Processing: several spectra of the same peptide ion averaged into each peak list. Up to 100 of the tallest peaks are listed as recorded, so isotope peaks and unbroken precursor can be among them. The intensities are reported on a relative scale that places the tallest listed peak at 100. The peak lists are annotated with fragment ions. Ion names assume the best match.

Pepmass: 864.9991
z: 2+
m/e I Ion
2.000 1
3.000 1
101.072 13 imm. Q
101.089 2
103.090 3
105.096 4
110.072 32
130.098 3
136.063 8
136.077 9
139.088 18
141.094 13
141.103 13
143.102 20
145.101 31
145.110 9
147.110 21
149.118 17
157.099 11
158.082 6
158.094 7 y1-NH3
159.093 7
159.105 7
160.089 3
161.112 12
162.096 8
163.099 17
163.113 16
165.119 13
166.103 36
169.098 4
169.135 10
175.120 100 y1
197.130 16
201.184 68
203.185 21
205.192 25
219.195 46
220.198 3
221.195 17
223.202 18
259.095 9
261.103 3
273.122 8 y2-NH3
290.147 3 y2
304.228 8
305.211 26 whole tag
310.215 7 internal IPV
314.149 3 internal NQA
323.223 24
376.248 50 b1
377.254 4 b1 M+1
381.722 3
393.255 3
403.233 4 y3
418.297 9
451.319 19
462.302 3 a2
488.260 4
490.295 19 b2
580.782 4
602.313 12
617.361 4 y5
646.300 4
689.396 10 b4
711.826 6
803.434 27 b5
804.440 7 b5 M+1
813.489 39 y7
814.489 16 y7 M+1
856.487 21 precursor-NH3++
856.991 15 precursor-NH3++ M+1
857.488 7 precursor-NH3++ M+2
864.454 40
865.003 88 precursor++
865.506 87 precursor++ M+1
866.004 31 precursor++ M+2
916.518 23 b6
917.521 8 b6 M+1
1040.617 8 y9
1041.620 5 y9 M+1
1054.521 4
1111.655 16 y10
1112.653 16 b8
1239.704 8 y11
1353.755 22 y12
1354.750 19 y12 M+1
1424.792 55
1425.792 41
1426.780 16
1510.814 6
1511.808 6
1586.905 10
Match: [+304.2054]-ANQANIPVITLDR (99%)
PTMs: an iTRAQ 8-plex tag on the N-terminus | Explained intensity: 46% | Backbone bonds with an ion: 10 of 12 | From protein: Ribose import binding protein RbsB (rbsB, P02925) | Protein positions: 103-115 | Species: Escherichia coli | Order not shown by the fragments: P7-V8, I9-T10

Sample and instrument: The sample comes from Escherichia coli. These are HCD spectra.